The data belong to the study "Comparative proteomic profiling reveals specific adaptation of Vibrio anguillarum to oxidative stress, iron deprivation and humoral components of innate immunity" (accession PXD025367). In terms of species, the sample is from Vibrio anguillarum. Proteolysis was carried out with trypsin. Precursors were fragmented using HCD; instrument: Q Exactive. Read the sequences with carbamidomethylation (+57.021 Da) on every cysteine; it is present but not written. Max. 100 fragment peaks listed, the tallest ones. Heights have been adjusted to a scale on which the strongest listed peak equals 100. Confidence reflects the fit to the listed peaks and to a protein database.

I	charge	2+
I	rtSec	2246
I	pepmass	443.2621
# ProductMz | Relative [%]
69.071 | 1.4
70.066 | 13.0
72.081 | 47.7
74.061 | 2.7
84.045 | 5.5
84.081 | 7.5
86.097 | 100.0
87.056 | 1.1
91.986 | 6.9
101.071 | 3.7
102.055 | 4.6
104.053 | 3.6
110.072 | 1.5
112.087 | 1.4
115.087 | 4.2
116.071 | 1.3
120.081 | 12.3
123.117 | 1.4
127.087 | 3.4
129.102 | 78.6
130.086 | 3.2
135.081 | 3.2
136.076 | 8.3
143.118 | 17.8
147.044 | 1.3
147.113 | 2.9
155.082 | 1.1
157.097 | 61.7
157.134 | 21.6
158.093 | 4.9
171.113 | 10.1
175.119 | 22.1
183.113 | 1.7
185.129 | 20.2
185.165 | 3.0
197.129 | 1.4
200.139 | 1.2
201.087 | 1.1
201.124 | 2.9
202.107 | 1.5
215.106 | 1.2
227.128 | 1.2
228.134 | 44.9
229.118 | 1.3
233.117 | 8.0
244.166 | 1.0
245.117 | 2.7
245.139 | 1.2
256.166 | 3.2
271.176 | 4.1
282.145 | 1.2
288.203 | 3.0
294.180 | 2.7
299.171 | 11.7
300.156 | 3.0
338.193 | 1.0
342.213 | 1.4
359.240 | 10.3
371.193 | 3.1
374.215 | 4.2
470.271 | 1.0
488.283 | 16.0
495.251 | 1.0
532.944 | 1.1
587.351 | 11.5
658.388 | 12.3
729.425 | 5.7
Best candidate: (carb)-LAAVEAIR
Confidence: 90%
Calculated mass: 884.5080 Da
Error: +1.9 ppm
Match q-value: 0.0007
Measured neutral mass: 884.510 Da
Residues the ladder does not order: none
Annotation: 86.10 (imm L/I), 129.10 (a(1)), 157.10 (b(1)), 72.08 (imm V), 228.13 (b(2)), 175.12 (y(1)), 157.13 (AI-CO internal), 185.13 (AI internal), 143.12 (AV-CO internal), 488.28 (y(4)), 658.39 (y(6)), 299.17 (b(3)), 587.35 (y(5)), 359.24 (y(3)), 171.11 (AV internal), 729.43 (y(7)), 84.05 (imm E-H2O), 158.09 (y(1)-NH3), 102.06 (imm E), 271.18 (a(3)), 371.19 (AAVE internal), 288.20 (y(2)), 300.16 (AVE internal), 201.12 (VE-CO internal), 294.18 (y(5)²⁺), 112.09 (imm R-NH3), 342.21 (y(3)-NH3), 229.12 (VE internal), 200.14 (a(2)), 282.15 (AVE-H2O internal), 201.09 (EA internal), 470.27 (y(4)-H2O)